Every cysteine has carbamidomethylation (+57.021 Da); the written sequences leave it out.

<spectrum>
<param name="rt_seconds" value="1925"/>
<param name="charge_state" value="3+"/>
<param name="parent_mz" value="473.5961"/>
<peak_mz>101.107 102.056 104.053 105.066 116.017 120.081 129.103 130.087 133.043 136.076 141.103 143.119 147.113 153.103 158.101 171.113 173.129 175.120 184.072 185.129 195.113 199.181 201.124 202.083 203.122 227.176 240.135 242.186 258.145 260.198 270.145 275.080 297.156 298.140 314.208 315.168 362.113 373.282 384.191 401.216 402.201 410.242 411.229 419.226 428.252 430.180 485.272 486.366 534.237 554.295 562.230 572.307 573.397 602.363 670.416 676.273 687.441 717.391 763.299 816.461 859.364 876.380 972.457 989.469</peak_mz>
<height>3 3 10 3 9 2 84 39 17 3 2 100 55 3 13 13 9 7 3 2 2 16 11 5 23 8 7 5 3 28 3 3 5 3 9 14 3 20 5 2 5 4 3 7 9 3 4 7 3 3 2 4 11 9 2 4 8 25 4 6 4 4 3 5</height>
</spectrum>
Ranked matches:
#1 GIKEGSCNSILIK	confident
Modifications: only the fixed ones
Precursor mass error: +4.6 ppm
Source protein: Enolase (eno, A0AAE6M6D2)
Residues whose order the peaks leave open: G1-I2, K3-E4
Annotation:
* 147.113 = y1+
* 260.198 = y2+
* 373.282 = y3+
* 486.366 = y4+
* 573.397 = y5+
* 687.441 = y6+
* 171.113 = b2+
* 428.252 = b4+
* 485.272 = b5+
* 572.307 = b6+
* 129.103 = y1-H2O+
* 130.087 = y1-NH3+
* 242.186 = y2-H2O+
* 670.416 = y6-NH3+
* 153.103 = b2-H2O+
* 141.103 = b3-H2O++
* 410.242 = b4-H2O+
* 411.229 = b4-NH3+
* 554.295 = b6-H2O+
* 143.119 = a2+
* 173.129 = internal SI-CO
* 184.072 = internal NS-H2O
* 199.181 = internal IL-CO
* 201.124 = internal SI
* 202.083 = internal NS
* 227.176 = internal IL
* 240.135 = internal KE-H2O
* 258.145 = internal KE
* 275.080 = internal CN
* 297.156 = internal KEG-H2O
* 314.208 = internal SIL
* 315.168 = internal KEG
* 362.113 = internal SCN
* 402.201 = internal KEGS
* 101.107 = Imm-K
* 102.056 = Imm-E
* 133.043 = Imm-C(cam)

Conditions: Sample conditions: material: cell pellet. Digestion enzyme: trypsin. Instrument used: Q Exactive.